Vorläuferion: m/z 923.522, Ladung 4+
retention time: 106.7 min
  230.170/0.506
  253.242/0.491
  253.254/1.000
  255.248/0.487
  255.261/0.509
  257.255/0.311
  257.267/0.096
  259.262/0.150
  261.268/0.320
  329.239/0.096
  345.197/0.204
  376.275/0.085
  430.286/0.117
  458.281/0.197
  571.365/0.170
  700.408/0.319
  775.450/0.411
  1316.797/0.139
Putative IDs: {"[TMT6plex]-DIIEPTPSAETK[TMT6plex]PSYTSVPSK[TMT6plex]PSGTGK[TMT6plex]": "90%"}
Modifications: a TMT 6/10/11-plex tag on the N-terminus, a TMT 6/10/11-plex tag on K12, a TMT 6/10/11-plex tag on K21 and a TMT 6/10/11-plex tag on K27; Theoretical neutral mass: 3690.0539 Da; Species: Mytilus galloprovincialis; Order not shown by the fragments: P5-V18, P19-K21, P22-G26
Assignments:
376.275 y1
775.450 y6
1316.797 y9
345.197 b1
458.281 b2
571.365 b3
700.408 b4
430.286 a2
230.170 cleaved tag

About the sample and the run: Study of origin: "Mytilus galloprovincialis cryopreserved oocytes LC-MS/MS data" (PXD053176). Organism(s): Mytilus galloprovincialis. Recorded for this sample: material: oocytes; multiplexed conditions: seawater control, DMSO 1.5 M, ethylene glycol 1.5 M, each cryoprotectant with flash freezing or monitored slow freezing; fraction: 5. Cleaved with trypsin. Analysis was carried out on LTQ Orbitrap Elite.